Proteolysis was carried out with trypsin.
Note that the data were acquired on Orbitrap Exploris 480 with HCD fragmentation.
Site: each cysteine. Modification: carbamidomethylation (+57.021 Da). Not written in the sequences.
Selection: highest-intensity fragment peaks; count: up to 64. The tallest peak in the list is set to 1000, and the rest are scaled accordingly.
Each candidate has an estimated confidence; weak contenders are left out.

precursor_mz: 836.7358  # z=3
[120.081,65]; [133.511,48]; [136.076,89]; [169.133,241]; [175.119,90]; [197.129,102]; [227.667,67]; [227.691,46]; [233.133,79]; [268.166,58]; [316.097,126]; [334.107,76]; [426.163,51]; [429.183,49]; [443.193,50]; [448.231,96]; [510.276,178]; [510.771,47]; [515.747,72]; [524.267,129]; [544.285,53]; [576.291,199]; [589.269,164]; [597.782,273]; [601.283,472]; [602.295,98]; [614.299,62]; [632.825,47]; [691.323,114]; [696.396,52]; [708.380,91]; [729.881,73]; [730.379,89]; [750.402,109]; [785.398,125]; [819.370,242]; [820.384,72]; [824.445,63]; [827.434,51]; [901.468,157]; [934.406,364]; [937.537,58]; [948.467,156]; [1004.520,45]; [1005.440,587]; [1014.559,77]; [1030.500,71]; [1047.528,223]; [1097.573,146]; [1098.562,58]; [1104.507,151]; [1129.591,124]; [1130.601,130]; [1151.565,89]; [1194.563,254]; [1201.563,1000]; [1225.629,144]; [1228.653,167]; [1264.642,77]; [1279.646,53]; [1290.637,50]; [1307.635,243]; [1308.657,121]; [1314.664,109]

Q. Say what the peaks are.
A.
175.119  y1 +R
448.231  y3 +CI
576.291  y4 +Q
691.323  y5 +D
819.370  y6 +Q
934.406  y7 +D
1005.440  y8 +A
1104.507  y9 +V
1201.563  y10 +P
601.283  y10²⁺
1314.664  y11 +L
1004.520  y16²⁺
614.299  b5
785.398  b6 +K[Carbamyl]
948.467  b7 +Y
1047.528  b8 +V
524.267  b8²⁺
1194.563  b9 +M[Oxidation]
597.782  b9²⁺
1307.635  b10 +L
1030.500  b8-NH3
515.747  b8-NH3²⁺
589.269  b9-NH3²⁺
1290.637  b10-NH3
1279.646  a10
169.133  int. PV-CO
197.129  int. PV
268.166  int. PVA
120.081  Imm-F
136.076  Imm-Y

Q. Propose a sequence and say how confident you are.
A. FTDHLK[Carbamyl]YVM[Oxidation]LPVADQDQCIR (confidence 90%)